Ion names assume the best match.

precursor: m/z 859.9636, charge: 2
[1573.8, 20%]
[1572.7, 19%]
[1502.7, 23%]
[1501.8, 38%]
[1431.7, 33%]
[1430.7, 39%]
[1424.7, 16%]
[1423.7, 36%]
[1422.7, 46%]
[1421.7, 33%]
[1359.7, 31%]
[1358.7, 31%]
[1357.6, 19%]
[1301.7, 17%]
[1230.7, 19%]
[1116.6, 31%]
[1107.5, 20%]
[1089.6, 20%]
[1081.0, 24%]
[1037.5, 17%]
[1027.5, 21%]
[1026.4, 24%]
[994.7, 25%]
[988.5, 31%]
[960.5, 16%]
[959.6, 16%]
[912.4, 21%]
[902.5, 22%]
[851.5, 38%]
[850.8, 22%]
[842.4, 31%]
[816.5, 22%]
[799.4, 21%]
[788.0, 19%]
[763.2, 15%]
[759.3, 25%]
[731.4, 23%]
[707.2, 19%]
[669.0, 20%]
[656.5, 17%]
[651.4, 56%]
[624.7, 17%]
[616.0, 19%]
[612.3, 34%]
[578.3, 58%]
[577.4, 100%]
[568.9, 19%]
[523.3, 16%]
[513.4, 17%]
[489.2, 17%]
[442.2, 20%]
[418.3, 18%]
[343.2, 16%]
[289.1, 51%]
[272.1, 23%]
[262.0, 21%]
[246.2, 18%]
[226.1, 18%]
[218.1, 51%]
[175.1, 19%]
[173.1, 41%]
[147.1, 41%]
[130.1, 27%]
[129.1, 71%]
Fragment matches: 129.1: y1-H2O; 147.1: y1; 218.1: y2; 272.1: y3-NH3; 289.1: y3; 343.2: b3; 418.3: y4; 442.2: b4; 489.2: y5; 513.4: b5; 523.3: b10++; 612.3: b6; 651.4: b13++; 731.4: y8 or a7; 759.3: b7; 816.5: y16++; 842.4: b8-H2O; 850.8: prec-H2O++; 960.5: y10 or a9; 988.5: b9; 1107.5: y11; 1116.6: b11; 1230.7: b12; 1301.7: b13; 1430.7: b14; 1431.7: b14 isotope; 1501.8: b15; 1502.7: b15 isotope; 1572.7: b16; 1573.8: b16 isotope
Putative peptide: SVRVAVFTQGANAEAAK
Confidence in the match: very high, 99%
PTMs: none | Chemical formula: C74H123N23O24 | Explained intensity: 49% | Bonds covered: 14 of 16 | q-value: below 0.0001 | Residues the ladder does not order: V2-R3, T8-Q9

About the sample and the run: Protease used: trypsin. MS/MS on Orbitrap Fusion, fragmentation by HCD. Fragments were measured at unit resolution, so match them within 0.5 m/z.